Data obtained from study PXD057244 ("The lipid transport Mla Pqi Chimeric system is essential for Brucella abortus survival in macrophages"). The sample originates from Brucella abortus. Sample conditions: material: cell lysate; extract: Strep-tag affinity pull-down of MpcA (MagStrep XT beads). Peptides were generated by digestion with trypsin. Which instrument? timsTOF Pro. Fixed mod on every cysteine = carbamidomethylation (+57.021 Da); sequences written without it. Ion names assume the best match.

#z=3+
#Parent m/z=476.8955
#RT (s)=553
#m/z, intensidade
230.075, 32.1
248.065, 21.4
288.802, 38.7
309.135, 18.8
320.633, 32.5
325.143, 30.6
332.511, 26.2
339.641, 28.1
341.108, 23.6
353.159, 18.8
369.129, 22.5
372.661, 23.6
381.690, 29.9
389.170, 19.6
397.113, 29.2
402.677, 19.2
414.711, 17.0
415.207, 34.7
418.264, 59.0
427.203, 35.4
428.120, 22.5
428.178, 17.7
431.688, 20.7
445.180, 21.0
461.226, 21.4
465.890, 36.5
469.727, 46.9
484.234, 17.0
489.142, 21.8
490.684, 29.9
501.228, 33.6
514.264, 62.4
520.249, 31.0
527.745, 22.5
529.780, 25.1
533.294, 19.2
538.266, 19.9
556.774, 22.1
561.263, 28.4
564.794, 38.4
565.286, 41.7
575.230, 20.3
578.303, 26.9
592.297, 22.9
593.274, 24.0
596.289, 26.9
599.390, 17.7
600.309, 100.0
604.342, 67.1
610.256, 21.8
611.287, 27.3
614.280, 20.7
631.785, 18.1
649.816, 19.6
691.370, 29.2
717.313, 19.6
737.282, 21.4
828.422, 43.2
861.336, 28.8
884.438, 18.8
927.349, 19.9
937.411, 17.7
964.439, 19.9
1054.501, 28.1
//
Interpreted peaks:
600.309 y12++
604.342 y6
514.264 y10++
418.264 y4
828.422 y8
564.794 y11++
230.075 b2
691.370 y7
533.294 y5
353.159 internal QHS
414.711 y8++
Peptide candidates:
#1 DNATAQHSADTVAK (near certain, 99%)
Elemental formula: C57H93N19O24
Theoretical neutral mass: 1427.6641 Da
Precursor error: +0.4 ppm
Intensity explained: 27%
Cleavages seen: 8 of 13
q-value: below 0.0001
Protein: DNA gyrase subunit B (gyrB, Q57FP6)
Organism: Brucella abortus